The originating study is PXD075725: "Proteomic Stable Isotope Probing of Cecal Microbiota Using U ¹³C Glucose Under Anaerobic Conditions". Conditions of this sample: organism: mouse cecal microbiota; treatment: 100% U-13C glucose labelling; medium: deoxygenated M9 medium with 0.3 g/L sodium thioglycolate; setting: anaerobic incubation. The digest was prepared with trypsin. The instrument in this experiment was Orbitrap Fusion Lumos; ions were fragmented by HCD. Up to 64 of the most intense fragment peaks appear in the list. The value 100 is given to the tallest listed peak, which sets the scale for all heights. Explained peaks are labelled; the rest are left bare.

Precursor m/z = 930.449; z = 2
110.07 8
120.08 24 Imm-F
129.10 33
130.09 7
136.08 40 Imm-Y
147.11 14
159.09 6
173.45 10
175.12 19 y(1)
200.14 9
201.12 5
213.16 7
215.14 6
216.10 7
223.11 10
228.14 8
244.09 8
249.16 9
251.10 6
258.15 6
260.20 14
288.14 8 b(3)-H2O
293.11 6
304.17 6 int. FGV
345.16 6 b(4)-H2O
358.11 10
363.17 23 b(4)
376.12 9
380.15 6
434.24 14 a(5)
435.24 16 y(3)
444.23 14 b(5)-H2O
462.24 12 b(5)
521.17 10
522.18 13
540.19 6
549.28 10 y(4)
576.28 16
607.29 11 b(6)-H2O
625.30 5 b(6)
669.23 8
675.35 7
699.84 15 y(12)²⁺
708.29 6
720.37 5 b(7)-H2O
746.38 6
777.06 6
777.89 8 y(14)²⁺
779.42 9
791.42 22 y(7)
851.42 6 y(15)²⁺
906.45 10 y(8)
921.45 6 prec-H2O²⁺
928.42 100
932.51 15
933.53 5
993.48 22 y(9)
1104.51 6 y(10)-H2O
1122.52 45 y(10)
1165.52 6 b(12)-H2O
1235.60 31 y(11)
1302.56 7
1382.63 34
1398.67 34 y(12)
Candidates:
* GTFGVYIESDGGKNPYR (0.99)
PTMs: none
Calculated monoisotopic mass: 1858.8850 Da
Bonds covered: 12 of 16
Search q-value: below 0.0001